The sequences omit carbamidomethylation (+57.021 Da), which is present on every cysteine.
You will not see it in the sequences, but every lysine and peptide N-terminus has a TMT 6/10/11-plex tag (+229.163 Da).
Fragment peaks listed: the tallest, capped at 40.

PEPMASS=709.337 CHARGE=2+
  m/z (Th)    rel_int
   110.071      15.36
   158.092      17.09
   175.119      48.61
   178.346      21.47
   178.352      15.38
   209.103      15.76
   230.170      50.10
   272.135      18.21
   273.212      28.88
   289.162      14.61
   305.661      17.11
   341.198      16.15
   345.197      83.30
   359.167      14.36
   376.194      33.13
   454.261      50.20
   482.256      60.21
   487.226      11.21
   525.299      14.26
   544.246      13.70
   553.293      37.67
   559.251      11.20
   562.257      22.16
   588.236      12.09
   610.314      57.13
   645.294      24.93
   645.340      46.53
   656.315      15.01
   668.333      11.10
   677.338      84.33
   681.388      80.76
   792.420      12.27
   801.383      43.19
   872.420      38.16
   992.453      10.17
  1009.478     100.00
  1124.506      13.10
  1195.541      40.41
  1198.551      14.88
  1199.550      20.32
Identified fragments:
  110.071 imm(H)
  158.092 y1-NH3
  175.119 y1
  209.103 int(HA)
  230.170 intact tag
  272.135 y2-NH3
  289.162 y2
  345.197 b1
  359.167 y3-NH3
  376.194 y3
  454.261 a2
  482.256 b2
  487.226 y4-H2O
  525.299 a3
  544.246 y5-H2O
  553.293 b3
  562.257 y5
  610.314 b4
  645.294 y6-CH4SO
  677.338 precursor-CH4SO++
  792.420 b6-CH4SO
  801.383 y8-CH4SO
  872.420 y9-CH4SO
  1009.478 y10-CH4SO
Proposed sequence: DHAGVM[Oxidation]GESNR (0.99)
Modifications: oxidation on M6
Elemental formula: C53[13C]4H93N18[15N]O21S
Backbone bonds with an ion: 8 of 10
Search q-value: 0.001
Neutral mass: 1416.659 Da
Order not shown by the fragments: V5-M6, G7-E8

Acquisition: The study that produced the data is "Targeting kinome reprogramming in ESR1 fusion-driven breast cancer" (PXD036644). Species listed for the study: Homo sapiens and Mus musculus. Sample details: material: patient-derived xenograft tumor; clinical group: ER-positive breast cancer; fraction: 05. Enzymatic digestion was performed using trypsin. Spectra from LTQ Orbitrap, fragmentation method HCD.